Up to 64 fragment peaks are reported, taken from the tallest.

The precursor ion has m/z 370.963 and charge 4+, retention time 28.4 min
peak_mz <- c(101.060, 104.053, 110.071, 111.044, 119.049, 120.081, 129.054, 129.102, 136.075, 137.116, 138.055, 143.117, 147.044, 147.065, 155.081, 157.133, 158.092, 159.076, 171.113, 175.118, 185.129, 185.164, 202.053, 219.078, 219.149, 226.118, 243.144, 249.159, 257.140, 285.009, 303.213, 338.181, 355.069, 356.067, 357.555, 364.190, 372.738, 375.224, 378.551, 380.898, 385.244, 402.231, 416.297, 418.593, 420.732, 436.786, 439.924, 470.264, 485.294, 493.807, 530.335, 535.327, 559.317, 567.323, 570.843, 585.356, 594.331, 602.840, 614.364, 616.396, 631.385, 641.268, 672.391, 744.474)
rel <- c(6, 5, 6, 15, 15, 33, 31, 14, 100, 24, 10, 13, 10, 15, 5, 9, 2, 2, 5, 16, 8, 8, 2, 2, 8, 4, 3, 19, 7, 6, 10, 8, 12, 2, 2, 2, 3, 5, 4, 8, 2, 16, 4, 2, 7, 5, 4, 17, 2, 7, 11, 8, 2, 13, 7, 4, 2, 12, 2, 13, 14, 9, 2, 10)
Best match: YLAM[+15.9949]NKLTNIKR 99%
Monoisotopic mass: 1479.8232 Da | Intensity explained: 47% | Backbone bonds with an ion: 11 of 11 | Protein match: Histidine--tRNA ligase, cytoplasmic (HARS1, P12081) | Taxon: Homo sapiens | Neutral mass: 1479.823 Da
Explained peaks:
m/z 104.05: imm(M)
m/z 136.08: imm(Y)
m/z 157.13: LA-28 internal
m/z 158.09: y1-17
m/z 175.12: y1
m/z 185.13: LA internal
m/z 219.08: AM[+15.9949] internal
m/z 243.14: NK internal
m/z 249.16: a2
m/z 303.21: y2
m/z 372.74: y6(2+)
m/z 378.55: y9(3+)
m/z 402.23: y10(3+)
m/z 416.30: y3
m/z 436.79: y7(2+)
m/z 439.92: y11(3+)
m/z 485.29: y8-17(2+)
m/z 493.81: y8(2+)
m/z 530.34: y4
m/z 535.33: y9-64(2+)
m/z 567.32: y9(2+)
m/z 570.84: y10-64(2+)
m/z 594.33: y10-17(2+)
m/z 602.84: y10(2+)
m/z 614.36: y5-17
m/z 631.39: y5
m/z 744.47: y6

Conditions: The sample was obtained from Homo sapiens. Experimental condition: material: UPS1 protein standard spike-in; dose: 600 fmol UPS1; method: Q Exactive shotgun LC-MS/MS. The sample was digested using trypsin. Spectra were acquired by HCD fragmentation.